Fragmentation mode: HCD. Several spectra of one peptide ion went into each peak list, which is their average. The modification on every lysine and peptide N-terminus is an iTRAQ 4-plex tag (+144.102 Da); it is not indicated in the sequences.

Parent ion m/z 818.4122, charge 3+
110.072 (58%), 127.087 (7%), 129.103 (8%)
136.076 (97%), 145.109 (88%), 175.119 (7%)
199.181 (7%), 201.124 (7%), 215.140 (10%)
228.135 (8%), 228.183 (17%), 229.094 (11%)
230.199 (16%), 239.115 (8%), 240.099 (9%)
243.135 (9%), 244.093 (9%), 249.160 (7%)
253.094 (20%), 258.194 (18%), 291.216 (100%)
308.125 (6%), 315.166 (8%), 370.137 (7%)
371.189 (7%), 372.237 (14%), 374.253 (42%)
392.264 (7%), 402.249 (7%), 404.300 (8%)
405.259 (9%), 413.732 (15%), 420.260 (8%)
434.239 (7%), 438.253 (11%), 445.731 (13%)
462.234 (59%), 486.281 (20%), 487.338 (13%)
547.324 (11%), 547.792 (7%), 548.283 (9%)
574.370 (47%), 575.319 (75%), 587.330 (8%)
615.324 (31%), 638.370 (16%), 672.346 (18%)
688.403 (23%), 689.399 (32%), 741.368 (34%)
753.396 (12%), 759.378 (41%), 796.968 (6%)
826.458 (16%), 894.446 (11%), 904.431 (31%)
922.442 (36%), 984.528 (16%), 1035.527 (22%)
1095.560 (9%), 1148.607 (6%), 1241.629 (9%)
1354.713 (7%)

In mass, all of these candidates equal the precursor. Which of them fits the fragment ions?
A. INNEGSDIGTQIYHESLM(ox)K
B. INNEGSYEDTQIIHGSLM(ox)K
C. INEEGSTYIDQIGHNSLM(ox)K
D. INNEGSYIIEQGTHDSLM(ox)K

Option D.

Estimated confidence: very high, 99%
Annotated peaks: Imm-H 110.072, Imm-Y 136.076, whole tag 145.109, int(SL) 201.124, int(IE-28) 215.140, int(NN) 229.094, a1 230.199, int(TH) 239.115, int(IE) 243.135, int(NE) 244.093, int(HD) 253.094, b1 258.194, y1 291.216, int(GSY) 308.125, int(IEQ) 371.189, b2 372.237, y2-64 374.253, y6-64^2 413.732, y2 438.253, y6^2 445.731, b3 486.281, y3-64 487.338, y4-64 574.370, a4 587.330, b4 615.324, y4 638.370, b5 672.346, y5-64 689.399, b6-18 741.368, y5 753.396, b6 759.378, y6-64 826.458, a7 894.446, b7-18 904.431, b7 922.442, y8-64 984.528, b8 1035.527, b9 1148.607, y10-64 1241.629, y11-64 1354.713